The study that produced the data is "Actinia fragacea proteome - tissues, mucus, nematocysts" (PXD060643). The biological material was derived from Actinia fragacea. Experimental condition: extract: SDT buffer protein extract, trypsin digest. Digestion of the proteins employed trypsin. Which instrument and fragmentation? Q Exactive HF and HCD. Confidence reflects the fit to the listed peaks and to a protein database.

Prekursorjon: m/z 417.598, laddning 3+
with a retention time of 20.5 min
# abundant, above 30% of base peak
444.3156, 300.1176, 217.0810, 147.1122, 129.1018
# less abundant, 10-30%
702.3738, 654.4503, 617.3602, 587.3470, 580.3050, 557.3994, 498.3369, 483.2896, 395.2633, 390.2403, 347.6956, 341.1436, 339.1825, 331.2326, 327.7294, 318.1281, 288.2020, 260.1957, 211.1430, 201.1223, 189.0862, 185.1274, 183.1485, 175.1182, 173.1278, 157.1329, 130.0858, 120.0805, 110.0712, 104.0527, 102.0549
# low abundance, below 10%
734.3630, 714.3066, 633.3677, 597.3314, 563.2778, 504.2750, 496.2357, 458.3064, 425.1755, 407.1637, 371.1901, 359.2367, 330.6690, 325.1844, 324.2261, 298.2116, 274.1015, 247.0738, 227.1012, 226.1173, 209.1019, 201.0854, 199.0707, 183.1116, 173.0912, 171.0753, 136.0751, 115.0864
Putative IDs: {"KKPENPLIAIK": 0.99}
Modifications: none; Calculated mass: 1249.7758 Da; Share of listed intensity explained: 42%; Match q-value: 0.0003; From protein: RNA-binding protein 25-like isoform X1 (LOC116309075, A0A6P8J6Q8); Location: 355-365; Specificity: one end was not made by the enzyme; Residues whose order the peaks leave open: P3-E4
Annotation: 147.1122 (y(1) +K) | 260.1957 (y(2) +I) | 331.2326 (y(3) +A) | 444.3156 (y(4) +I) | 557.3994 (y(5) +L) | 654.4503 (y(6) +P) | 327.7294 (y(6)(2+)) | 129.1018 (b(2)(2+) +KK) | 483.2896 (b(4) +PE) | 597.3314 (b(5) +N) | 347.6956 (b(6)(2+) +P) | 130.0858 (y(1)-NH3) | 580.3050 (b(5)-NH3) | 339.1825 (b(6)-NH3(2+)) | 298.2116 (LIA internal) | 324.2261 (PLI internal) | 325.1844 (NPL internal) | 341.1436 (PEN internal) | 395.2633 (PLIA internal) | 102.0549 (Imm-E)